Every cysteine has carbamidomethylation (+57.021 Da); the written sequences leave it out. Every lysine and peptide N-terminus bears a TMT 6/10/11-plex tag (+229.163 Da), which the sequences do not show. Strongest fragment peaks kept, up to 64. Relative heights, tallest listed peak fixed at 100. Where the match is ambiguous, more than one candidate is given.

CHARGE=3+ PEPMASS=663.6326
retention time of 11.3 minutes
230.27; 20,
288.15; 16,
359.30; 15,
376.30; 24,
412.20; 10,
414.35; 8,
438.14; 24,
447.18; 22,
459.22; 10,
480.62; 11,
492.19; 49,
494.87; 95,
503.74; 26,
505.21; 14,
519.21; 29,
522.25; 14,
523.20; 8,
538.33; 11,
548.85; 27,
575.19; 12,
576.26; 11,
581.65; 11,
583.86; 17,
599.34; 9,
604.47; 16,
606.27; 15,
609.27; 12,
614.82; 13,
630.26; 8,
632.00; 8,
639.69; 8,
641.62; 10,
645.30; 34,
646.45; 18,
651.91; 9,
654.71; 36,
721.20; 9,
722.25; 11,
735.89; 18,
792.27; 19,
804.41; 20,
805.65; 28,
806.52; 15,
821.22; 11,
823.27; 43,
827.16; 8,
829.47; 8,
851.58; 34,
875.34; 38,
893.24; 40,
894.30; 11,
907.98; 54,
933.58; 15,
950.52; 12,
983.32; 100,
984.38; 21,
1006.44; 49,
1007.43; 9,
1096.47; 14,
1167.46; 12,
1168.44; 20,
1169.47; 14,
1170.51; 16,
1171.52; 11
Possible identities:
- FDGGDATICCGSCALR, probability 0.99
Modified residues: only the fixed ones
Calculated mass: 1987.8753 Da
Precursor mass error: +0.3 ppm
Cleavages seen: 8 of 15
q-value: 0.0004
Protein match: Protein shisa-2 homolog (SHISA2, Q6UWI4)
Neutral mass: 1987.876 Da
Order not shown by the fragments: F1-A6, C10-S12
Peaks accounted for: 288.15 y2; 359.30 y3; 519.21 y4; 823.27 y7; 412.20 y7(2+); 983.32 y8; 1096.47 y9; 548.85 y9(2+); 599.34 y10(2+); 792.27 b6; 893.24 b7; 1006.44 b8; 503.74 b8(2+); 583.86 b9(2+); 735.89 b12(2+); 851.58 b14(2+); 907.98 b15(2+); 875.34 b7-H2O; 494.87 b8-H2O(2+); 654.71 b10-H2O(2+); 492.19 b2 or y8(2+); 606.27 y5 or b4; 721.20 b5 or y13(2+); 894.30 b7 13C; 984.38 y8 13C; 1007.43 b8 13C

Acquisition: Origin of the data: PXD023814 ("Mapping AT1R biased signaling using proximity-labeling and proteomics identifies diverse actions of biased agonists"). Species of origin: Homo sapiens. The sample: material: cells (streptavidin-enriched proximity-labeled proteins); genotype: doxycycline-inducible AT1R-APEX overexpression; extract: biotin-streptavidin enrichment; method: TMT multiplexed labeling, Orbitrap. Peptides were generated by digestion with trypsin. Peptide fragmentation: CID. Low-resolution MS/MS; allow 0.5 m/z on fragment masses.